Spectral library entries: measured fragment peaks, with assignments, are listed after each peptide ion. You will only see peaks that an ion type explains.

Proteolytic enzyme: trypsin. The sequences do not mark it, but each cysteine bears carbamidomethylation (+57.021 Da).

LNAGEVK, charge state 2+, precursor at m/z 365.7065
84.0804 ... 75 imm K-NH3
86.0939 ... 407 imm L/I
129.1019 ... 85 y(1)-H2O
147.1073 ... 85 y(1)
200.1356 ... 97 a(2)
211.1033 ... 160 b(2)-NH3
228.1321 ... 417 b(2)
246.1776 ... 351 y(2)
258.1057 ... 128 int(AGE)
299.1698 ... 85 b(3)
339.1586 ... 63 b(4)-NH3
357.1981 ... 276 p-NH3²⁺
357.6943 ... 85 p-NH3²⁺ isotope
372.1523 ... 106 int(NAGE)
373.1602 ... 53 int(NAGE) isotope
375.2237 ... 75 y(3)
432.2472 ... 244 y(4)
503.2844 ... 999 y(5)
504.2789 ... 213 y(5) isotope
600.3011 ... 479 y(6)-NH3
617.3224 ... 783 y(6)
Reliability: 99%

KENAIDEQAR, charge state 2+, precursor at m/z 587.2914
84.0801 ... 500 imm K-NH3
86.0963 ... 250 imm L/I
175.1120 ... 500 y(1)
240.1335 ... 749 b(2)-H2O
241.1185 ... 250 b(2)-NH3
258.1035 ... 250 int(EQ)
258.1512 ... 250 b(2)
355.1559 ... 500 b(3)-NH3
372.1881 ... 250 b(3)
374.2052 ... 500 y(3)
503.2662 ... 999 y(4)
578.7803 ... 500 p-NH3²⁺
618.2844 ... 999 y(5)
671.3170 ... 500 b(6)
916.4393 ... 999 y(8)
1027.4851 ... 500 y(9)-H2O
1028.4985 ... 500 y(9)-NH3
1045.5155 ... 749 y(9)
Reliability: 99%